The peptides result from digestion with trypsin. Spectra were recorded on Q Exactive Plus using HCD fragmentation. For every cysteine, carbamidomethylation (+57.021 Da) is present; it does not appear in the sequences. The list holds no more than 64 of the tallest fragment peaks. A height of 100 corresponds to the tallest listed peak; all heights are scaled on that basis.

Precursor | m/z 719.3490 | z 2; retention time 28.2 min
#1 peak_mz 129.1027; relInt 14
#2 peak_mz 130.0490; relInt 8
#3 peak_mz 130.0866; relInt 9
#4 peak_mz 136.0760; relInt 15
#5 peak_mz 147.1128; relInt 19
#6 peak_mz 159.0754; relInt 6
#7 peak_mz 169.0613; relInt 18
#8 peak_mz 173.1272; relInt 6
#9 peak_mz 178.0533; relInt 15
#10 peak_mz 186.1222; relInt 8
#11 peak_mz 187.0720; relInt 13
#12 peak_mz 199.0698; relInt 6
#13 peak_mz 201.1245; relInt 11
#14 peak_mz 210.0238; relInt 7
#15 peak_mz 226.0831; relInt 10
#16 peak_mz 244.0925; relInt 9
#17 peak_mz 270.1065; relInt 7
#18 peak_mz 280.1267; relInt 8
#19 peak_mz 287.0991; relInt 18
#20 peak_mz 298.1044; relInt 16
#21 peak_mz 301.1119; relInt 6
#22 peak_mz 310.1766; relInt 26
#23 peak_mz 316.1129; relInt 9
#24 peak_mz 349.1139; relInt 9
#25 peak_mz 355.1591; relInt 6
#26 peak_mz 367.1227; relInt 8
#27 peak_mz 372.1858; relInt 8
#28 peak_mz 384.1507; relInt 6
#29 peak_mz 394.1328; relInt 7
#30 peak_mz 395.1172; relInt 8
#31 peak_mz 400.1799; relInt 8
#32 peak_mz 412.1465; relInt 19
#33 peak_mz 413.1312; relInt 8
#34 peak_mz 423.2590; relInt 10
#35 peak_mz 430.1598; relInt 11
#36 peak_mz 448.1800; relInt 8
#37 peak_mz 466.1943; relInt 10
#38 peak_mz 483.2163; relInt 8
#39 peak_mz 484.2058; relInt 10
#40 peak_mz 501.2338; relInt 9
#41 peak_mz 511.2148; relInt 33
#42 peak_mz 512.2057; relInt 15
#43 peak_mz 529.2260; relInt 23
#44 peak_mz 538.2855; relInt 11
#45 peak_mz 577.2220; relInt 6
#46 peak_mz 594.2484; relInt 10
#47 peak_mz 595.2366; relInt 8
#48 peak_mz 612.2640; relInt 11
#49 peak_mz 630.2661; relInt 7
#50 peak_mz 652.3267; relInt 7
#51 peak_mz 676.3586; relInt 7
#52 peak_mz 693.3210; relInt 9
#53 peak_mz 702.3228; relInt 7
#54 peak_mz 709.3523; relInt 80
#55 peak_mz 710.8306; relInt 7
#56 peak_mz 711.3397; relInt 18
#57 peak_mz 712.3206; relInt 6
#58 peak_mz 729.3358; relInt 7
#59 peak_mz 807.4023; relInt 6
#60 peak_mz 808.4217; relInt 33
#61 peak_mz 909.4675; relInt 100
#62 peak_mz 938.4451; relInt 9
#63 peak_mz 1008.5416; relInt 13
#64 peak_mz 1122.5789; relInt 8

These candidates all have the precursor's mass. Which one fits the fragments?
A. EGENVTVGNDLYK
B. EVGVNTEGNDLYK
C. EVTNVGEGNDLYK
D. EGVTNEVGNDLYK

The answer is A. b and y ions matched in the spectrum: 16 for A, 7 for B, 7 for C and 11 for D.

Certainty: firm
Peak identities:
  909.4675 y8
  709.3523 y6
  511.2148 b5-H2O
  808.4217 y7
  310.1766 y2
  529.2260 b5
  147.1128 y1
  412.1465 b4-H2O
  711.3397 b7-H2O
  287.0991 int(GND)
  169.0613 b2-H2O
  298.1044 b3-H2O
  136.0760 imm(Y)
  512.2057 b5-NH3
  129.1027 y1-H2O
  187.0720 b2
  1008.5416 y9
  538.2855 y4
  430.1598 b4
  201.1245 int(VT)
  612.2640 b6-H2O
  226.0831 int(EN-H2O)
  423.2590 y3
  130.0866 y1-NH3
  244.0925 int(EN)
  501.2338 a5
  316.1129 b3
  1122.5789 y10
  400.1799 int(GENV)
  372.1858 int(TVGN)
  413.1312 b4-NH3
  729.3358 b7
  710.8306 parent-NH3(2+)
  630.2661 b6
  652.3267 y5
  173.1272 int(VT-CO)
  159.0754 a2
  712.3206 b7-NH3
  301.1119 int(GEN)